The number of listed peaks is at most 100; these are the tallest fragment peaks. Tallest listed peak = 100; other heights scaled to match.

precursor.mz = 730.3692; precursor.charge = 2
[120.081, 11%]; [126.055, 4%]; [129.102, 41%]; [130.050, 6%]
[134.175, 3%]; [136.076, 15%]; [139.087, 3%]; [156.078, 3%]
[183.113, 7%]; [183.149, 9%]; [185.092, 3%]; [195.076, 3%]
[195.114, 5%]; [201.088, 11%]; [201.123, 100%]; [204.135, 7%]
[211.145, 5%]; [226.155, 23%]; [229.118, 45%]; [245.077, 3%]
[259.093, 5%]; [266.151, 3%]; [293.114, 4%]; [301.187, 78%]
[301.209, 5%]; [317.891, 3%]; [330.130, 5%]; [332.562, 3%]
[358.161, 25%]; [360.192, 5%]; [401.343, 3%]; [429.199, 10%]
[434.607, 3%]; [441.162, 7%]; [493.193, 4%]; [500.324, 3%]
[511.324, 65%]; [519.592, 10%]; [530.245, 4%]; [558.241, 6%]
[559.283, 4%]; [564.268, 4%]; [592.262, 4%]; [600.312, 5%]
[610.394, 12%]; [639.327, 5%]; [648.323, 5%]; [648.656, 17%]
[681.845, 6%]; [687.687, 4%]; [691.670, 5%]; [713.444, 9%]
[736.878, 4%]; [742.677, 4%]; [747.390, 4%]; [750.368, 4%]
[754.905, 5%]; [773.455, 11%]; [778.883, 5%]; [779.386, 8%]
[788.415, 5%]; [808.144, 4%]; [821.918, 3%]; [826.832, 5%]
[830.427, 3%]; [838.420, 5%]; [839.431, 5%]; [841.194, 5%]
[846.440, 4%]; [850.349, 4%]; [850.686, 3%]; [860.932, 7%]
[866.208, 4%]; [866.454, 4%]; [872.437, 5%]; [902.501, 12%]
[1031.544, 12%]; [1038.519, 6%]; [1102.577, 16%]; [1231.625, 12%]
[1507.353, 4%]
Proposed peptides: {"DLEAEEYVPLPKG": "almost certain"}
Molecular formula: C66H102N14O23
Monoisotopic mass: 1458.7242 Da
Precursor mass error: -0.3 ppm
Bonds covered: 9 of 12
Protein match: RuvB-like helicase (LOC113495045, A0A7E5VM91)
Position in protein: 214-226
Organism: Trichoplusia ni
Residues the ladder does not order: D1-L2, P9-L10, K12-G13
Assigned peaks:
imm Y 136.076
int(PL-CO) 183.149
int(EA) 201.088
a2 201.123
y2 204.135
int(PL) 211.145
int(PK) 226.155
b2 229.118
int(EE) 259.093
int(EY) 293.114
y3 301.187
int(EAE) 330.130
b3 358.161
int(YVP) 360.192
b4 429.199
int(AEEY) 493.193
y5 511.324
a5 530.245
b5 558.241
y6 610.394
y7 773.455
b7 850.349
y8 902.501
y9 1031.544
y10 1102.577
y11 1231.625

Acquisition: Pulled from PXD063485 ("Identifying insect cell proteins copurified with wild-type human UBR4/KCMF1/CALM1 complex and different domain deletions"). Biological source: Trichoplusia ni. Sample details: strain: High Five cells; material: purified recombinant human UBR4/KCMF1/CALM1 complex with copurified insect proteins; extract: HisTrap affinity and size-exclusion purification. Proteolysis was carried out with Asp-N. MS2 spectra: HCD, acquired on Orbitrap Exploris 480.